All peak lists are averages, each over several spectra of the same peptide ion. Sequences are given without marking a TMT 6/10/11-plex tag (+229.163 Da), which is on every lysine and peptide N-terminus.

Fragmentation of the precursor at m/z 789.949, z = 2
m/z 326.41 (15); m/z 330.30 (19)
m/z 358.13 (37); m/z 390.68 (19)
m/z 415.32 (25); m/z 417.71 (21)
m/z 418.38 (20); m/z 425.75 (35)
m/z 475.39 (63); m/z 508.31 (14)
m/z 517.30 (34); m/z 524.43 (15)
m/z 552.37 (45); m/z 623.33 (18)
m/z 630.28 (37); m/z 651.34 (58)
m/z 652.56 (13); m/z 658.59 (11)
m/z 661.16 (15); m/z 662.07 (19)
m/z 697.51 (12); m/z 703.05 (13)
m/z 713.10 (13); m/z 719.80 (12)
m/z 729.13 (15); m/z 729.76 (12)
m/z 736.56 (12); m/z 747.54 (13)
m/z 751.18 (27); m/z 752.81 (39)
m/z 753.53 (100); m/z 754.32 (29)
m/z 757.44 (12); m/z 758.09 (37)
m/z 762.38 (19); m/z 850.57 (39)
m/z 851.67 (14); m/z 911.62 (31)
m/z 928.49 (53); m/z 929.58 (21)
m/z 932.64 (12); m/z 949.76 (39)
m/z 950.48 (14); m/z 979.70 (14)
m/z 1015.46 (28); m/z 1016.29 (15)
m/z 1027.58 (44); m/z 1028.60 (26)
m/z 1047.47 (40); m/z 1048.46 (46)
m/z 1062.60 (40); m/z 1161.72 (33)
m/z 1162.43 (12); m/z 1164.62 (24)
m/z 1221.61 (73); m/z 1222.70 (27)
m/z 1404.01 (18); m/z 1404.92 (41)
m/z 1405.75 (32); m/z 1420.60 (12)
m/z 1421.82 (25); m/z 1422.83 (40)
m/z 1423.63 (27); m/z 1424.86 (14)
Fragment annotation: a_1 = 330.30, b_1 = 358.13, b_2 = 415.32, b_6²⁺ = 425.75, b_7²⁺ = 475.39, y_5 = 517.30, a_3 = 524.43, b_3 = 552.37, a_4 = 623.33, y_6 = 630.28, b_4 = 651.34, b_12²⁺ = 703.05, b_5-NH3 = 762.38, b_6 = 850.57, b_6 13C = 851.67, y_9 = 928.49, y_9 13C = 929.58, y_10 = 1027.58, y_10 13C = 1028.60, b_8 = 1062.60, b_9 = 1161.72, y_11 = 1164.62, y_12 = 1221.61, y_12 13C = 1222.70, b_12 = 1404.92, b_12 13C = 1405.75
Call: QGHVQAVIVGADR
Confidence: 99%
Calculated mass: 1577.8841 Da; Intensity explained: 51%; Cleavages seen: 9 of 12; Residues whose order the peaks leave open: Q5-A6, G10-D12

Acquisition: Organism of origin: Zea mays. Fragmentation was carried out by CID. Fragment tolerance: 0.5 m/z.